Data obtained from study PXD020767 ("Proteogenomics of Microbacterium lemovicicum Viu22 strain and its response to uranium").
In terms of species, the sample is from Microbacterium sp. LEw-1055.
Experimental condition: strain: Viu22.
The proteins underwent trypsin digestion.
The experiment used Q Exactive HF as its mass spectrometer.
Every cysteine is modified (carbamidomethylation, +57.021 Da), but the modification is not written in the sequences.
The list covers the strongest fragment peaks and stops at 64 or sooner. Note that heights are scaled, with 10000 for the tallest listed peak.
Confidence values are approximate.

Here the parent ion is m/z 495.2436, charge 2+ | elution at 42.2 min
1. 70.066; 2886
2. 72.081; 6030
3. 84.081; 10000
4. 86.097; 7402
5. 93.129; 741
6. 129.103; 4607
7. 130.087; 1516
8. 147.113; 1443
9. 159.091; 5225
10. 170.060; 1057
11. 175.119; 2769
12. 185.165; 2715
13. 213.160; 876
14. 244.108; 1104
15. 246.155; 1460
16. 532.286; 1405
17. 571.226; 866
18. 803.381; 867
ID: WGVDTANAR (99%)
Mods: none; Formula: C42H64N14O14; Theoretical neutral mass: 988.4726 Da; Precursor mass error: +0.0 ppm; Backbone bonds with an ion: 4 of 8; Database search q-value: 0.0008; Measured neutral mass: 988.473 Da; Stretches of unproven order: W1-G2, V3-D4, T5-N7
Matched peaks: 72.081: imm. V | 159.091: imm. W | 175.119: y1 | 244.108: b2 | 246.155: y2 | 532.286: y5